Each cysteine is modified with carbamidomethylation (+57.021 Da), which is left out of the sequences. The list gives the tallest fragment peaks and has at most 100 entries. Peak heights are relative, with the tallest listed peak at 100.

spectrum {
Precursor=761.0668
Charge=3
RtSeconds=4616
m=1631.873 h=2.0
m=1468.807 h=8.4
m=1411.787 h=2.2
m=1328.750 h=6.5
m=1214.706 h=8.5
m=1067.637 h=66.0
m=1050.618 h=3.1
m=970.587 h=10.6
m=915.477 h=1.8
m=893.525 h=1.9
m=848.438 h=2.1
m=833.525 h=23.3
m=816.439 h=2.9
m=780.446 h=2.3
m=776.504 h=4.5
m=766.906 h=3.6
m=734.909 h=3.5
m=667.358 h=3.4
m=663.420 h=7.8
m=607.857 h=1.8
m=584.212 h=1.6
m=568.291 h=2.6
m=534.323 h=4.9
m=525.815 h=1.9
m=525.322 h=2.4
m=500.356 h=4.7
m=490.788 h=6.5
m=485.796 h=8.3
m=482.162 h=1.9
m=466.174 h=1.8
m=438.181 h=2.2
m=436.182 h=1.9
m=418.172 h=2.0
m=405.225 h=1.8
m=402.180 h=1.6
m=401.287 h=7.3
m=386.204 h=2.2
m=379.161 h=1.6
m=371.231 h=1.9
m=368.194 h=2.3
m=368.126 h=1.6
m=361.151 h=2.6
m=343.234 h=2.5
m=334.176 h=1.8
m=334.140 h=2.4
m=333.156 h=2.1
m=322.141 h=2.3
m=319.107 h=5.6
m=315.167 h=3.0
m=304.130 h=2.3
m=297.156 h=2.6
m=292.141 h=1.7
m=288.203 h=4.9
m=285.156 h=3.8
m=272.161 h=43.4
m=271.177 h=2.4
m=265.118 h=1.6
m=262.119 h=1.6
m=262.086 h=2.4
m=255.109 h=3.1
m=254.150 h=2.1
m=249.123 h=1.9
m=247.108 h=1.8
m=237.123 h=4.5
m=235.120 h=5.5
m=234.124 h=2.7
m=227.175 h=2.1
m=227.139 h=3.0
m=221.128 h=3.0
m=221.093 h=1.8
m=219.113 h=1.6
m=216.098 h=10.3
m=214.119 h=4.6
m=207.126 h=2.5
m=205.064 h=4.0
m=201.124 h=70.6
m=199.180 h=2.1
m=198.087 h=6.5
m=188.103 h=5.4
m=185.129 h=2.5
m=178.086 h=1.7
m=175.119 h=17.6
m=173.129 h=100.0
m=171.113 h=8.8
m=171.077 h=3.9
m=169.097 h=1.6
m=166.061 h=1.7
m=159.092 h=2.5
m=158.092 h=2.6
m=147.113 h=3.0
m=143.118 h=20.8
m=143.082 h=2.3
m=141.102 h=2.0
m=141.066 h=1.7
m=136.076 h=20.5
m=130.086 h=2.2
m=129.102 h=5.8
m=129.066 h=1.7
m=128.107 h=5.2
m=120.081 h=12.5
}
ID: SIAVNTYGM[Oxidation]NFPHGLYVLLR
Confidence: 0.99
Alternative assignments: nothing close
Modified residues: oxidation on M9; Chemical formula: C105H161N27O28S; Monoisotopic mass: 2280.1725 Da; Precursor mass error: +2.7 ppm; Explained intensity: 88%; Bonds covered: 16 of 19; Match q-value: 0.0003; Protein match: Flagellar filament outer layer protein (flaA, Q73M00); Protein positions: 184-203; Observed mass: 2280.179 Da; Stretches of unproven order: S1-I2, N5-T6, G8-M9
Peak annotations:
| m/z | ion |
|---|---|
| 120.08 | imm F |
| 136.08 | imm Y |
| 143.12 | internal-AV-CO |
| 158.09 | y1-NH3+ |
| 171.11 | internal-AV |
| 173.13 | a2+ |
| 175.12 | y1+ |
| 185.13 | internal-IA |
| 188.10 | internal-NT-CO |
| 198.09 | internal-NT-H2O |
| 199.18 | internal-LL-CO |
| 201.12 | b2+ |
| 205.06 | internal-GM[Oxidation] |
| 207.13 | internal-PH-CO |
| 214.12 | internal-VN |
| 216.10 | internal-NT |
| 221.09 | internal-YG |
| 227.18 | internal-LL |
| 234.12 | internal-NF-CO |
| 235.12 | internal-PH |
| 237.12 | internal-TY-CO |
| 247.11 | internal-TY-H2O |
| 254.15 | b3-H2O+ |
| 262.09 | internal-M[Oxidation]N |
| 262.12 | internal-NF |
| 265.12 | internal-TY |
| 271.18 | y2-NH3+ |
| 272.16 | b3+ |
| 285.16 | internal-AVN |
| 288.20 | y2+ |
| 292.14 | internal-PHG |
| 297.16 | internal-VNT-H2O |
| 304.13 | internal-TYG-H2O |
| 315.17 | internal-VNT |
| 319.11 | internal-GM[Oxidation]N |
| 322.14 | internal-TYG |
| 334.18 | internal-GLY |
| 343.23 | a4+ |
| 361.15 | internal-NTY-H2O |
| 368.13 | internal-YGM[Oxidation] |
| 371.23 | b4+ |
| 379.16 | internal-NTY |
| 386.20 | internal-AVNT |
| 401.29 | y3+ |
| 405.23 | internal-PHGL |
| 436.18 | internal-NTYG |
| 466.17 | internal-GM[Oxidation]NF |
| 485.80 | y8++ |
| 500.36 | y4+ |
| 534.32 | y9++ |
| 568.29 | internal-PHGLY |
| 607.86 | y10++ |
| 663.42 | y5+ |
| 667.36 | internal-PHGLYV |
| 734.91 | y13-CH4SO++ |
| 766.91 | y13++ |
| 776.50 | y6+ |
| 816.44 | y14-CH4SO++ |
| 833.53 | y7+ |
| 848.44 | y14++ |
| 970.59 | y8+ |
| 1050.62 | y9-NH3+ |
| 1067.64 | y9+ |
| 1214.71 | y10+ |
| 1328.75 | y11+ |
| 1411.79 | y12-CH4SO+ |
| 1468.81 | y13-CH4SO+ |
| 1631.87 | y14-CH4SO+ |

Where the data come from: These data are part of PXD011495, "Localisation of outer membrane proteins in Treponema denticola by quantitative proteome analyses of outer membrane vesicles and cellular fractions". In terms of species, the sample is from Treponema denticola ATCC 35405. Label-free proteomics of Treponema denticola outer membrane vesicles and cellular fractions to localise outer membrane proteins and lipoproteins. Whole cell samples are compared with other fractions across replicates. Enzyme: trypsin. Fragmentation was carried out by HCD, with Q Exactive as the instrument.